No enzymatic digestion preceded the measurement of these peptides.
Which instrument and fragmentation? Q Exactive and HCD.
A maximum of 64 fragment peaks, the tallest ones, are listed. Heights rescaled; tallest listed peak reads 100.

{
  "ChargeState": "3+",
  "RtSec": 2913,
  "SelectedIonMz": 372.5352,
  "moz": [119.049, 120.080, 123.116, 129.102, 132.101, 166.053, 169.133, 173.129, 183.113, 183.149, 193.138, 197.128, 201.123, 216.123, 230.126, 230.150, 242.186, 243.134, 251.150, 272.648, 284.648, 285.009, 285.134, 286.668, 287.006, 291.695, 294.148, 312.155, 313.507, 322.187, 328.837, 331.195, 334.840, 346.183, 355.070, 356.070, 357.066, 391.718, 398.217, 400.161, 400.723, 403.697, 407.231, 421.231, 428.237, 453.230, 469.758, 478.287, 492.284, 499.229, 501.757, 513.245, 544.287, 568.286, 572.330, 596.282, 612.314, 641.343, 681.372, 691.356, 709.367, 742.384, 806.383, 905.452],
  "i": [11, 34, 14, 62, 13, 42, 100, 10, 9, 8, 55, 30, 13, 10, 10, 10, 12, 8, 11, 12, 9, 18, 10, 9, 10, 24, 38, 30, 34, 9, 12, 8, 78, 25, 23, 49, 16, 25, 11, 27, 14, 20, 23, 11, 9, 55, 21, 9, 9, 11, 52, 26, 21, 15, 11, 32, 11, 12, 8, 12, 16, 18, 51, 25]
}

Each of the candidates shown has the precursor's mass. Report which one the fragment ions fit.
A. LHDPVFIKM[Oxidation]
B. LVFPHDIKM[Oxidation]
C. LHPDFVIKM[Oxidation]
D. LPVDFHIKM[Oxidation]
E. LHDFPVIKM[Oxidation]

LPVDFHIKM[Oxidation] (D). The matched b and y ions number 6 for A, 5 for B, 6 for C, 13 for D and 7 for E.

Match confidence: near certain, 99%
Assigned peaks: 166.053: y1 +M[Oxidation] | 294.148: y2 +K | 407.231: y3 +I | 544.287: y4 +H | 272.648: y4 2+ | 691.356: y5 +F | 346.183: y5 2+ | 806.383: y6 +D | 403.697: y6 2+ | 905.452: y7 +V | 453.230: y7 2+ | 501.757: y8 2+ +P | 334.840: y8 3+ | 709.367: b6 | 230.150: y2-CH4SO | 742.384: y6-CH4SO | 421.231: y7-CH4SO 2+ | 469.758: y8-CH4SO 2+ | 183.149: a2 | 681.372: a6 | 312.155: PVD internal | 398.217: FHI internal | 400.161: DFH internal | 499.229: VDFH internal | 513.245: DFHI internal | 596.282: PVDFH internal | 120.080: immonium F